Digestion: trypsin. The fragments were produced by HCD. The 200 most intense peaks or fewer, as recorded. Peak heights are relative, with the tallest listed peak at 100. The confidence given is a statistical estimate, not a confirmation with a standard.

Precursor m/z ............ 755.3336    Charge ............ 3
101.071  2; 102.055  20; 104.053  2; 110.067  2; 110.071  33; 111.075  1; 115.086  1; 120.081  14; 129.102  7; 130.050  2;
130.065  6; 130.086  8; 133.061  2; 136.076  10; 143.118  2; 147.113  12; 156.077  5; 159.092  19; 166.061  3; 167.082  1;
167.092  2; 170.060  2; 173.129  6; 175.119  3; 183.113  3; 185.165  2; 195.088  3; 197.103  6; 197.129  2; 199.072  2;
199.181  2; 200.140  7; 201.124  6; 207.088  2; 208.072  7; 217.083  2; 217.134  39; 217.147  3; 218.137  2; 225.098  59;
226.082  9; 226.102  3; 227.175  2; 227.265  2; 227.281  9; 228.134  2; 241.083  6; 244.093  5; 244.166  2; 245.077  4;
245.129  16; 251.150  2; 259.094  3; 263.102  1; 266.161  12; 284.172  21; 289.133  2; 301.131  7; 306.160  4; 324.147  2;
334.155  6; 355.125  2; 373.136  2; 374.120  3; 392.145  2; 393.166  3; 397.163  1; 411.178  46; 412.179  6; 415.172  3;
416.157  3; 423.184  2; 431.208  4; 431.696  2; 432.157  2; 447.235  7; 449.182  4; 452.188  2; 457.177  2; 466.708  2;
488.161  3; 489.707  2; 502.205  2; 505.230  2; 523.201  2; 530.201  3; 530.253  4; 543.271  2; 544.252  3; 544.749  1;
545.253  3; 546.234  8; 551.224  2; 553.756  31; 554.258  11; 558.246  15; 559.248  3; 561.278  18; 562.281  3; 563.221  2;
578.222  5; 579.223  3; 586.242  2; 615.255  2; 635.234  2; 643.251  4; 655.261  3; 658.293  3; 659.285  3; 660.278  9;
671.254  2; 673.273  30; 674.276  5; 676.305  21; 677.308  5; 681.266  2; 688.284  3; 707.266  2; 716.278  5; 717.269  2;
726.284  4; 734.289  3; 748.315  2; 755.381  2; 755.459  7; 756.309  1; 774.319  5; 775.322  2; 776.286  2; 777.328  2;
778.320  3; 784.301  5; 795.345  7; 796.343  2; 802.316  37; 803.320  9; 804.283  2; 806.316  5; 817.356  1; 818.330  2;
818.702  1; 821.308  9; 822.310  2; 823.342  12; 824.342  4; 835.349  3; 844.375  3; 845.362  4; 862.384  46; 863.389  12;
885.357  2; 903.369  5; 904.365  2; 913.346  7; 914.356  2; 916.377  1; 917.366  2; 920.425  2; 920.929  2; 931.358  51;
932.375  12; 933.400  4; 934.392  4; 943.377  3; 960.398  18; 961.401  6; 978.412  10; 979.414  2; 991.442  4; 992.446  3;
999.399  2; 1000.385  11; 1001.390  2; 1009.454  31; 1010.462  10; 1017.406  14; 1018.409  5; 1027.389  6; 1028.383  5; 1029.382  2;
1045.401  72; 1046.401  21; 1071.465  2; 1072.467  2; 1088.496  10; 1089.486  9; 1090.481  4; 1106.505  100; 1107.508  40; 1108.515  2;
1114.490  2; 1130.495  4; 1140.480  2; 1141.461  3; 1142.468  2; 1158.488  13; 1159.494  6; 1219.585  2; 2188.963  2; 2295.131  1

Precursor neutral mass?
2262.979 Da, which is the difference m/z − 1.00728 multiplied by 3.

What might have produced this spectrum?
SHWFDEENIPFWDNYHK
How sure: almost certain, 99%

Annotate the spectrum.
imm. E (102.055) | imm. H (110.071) | imm. H iso1 (111.075) | imm. F (120.081) | y1-H2O (129.102) | y1-NH3 (130.086) | imm. Y (136.076) | y1 (147.113) | imm. W (159.092) | a2 (197.103) | internal-NI-CO (200.140) | b2-H2O (207.088) | internal-DE-CO (217.083) | internal-PF-CO (217.134) | internal-PF-CO iso1 (218.137) | b2 (225.098) | internal-EN-H2O (226.082) | b2 iso1 (226.102) | internal-NI (228.134) | internal-EE-H2O (241.083) | internal-EN (244.093) | internal-DE (245.077) | internal-PF (245.129) | internal-EE (259.094) | internal-FD (263.102) | y2-H2O (266.161) | y2 (284.172) | internal-YH (301.131) | internal-WF-CO (306.160) | internal-HW (324.147) | internal-WF (334.155) | internal-EEN-H2O (355.125) | internal-EEN (373.136) | internal-DEE (374.120) | internal-FDE (392.145) | b3-H2O (393.166) | b3 (411.178) | b3 iso1 (412.179) | internal-NYH (415.172) | internal-WDN (416.157) | y6-NH3++ (423.184) | internal-PFW (431.208) | y6++ (431.696) | y3 (447.235) | internal-WFD (449.182) | b7-H2O++ (457.177) | internal-DEEN (488.161) | y7++ (505.230) | b8++ (523.201) | internal-DNYH (530.201) | a4 (530.253) | y4-H2O (543.271) | y4-NH3 (544.252) | internal-PFWD (546.234) | y8++ (553.756) | y8++ iso1 (554.258) | b4 (558.246) | b4 iso1 (559.248) | y4 (561.278) | y4 iso1 (562.281) | internal-FWDN (563.221) | internal-WFDE (578.222) | internal-WDNY (579.223) | internal-HWFD (586.242) | b5-H2O (655.261) | y5-H2O (658.293) | internal-PFWDN (660.278) | b5 (673.273) | b5 iso1 (674.276) | y5 (676.305) | y5 iso1 (677.308) | a6 (774.319) | a6 iso1 (775.322) | b6-H2O (784.301) | b6 (802.316) | b6 iso1 (803.320) | internal-PFWDNY (823.342) | internal-PFWDNY iso1 (824.342) | y6-H2O (844.375) | y6-NH3 (845.362) | y6 (862.384) | y6 iso1 (863.389) | a7 (903.369) | a7 iso1 (904.365) | b7-H2O (913.346) | b7-H2O iso1 (914.356) | b7 (931.358) | y7-H2O (991.442) | y7-H2O iso1 (992.446) | y7 (1009.454) | y7 iso1 (1010.462) | a8 (1017.406) | a8 iso1 (1018.409) | b8-H2O (1027.389) | b8-H2O iso1 (1028.383) | b8-H2O iso2 (1029.382) | b8 (1045.401) | b8 iso1 (1046.401) | y8-H2O (1088.496) | y8 (1106.505) | y8 iso1 (1107.508) | y8 iso2 (1108.515) | a9 (1130.495) | b9-H2O (1140.480) | b9-NH3 (1141.461) | b9-NH3 iso1 (1142.468) | b9 (1158.488) | b9 iso1 (1159.494) | y9 (1219.585)

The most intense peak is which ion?
m/z 1106.505 is y8: the last 8 residues (PFWDNYHK), charge 1+.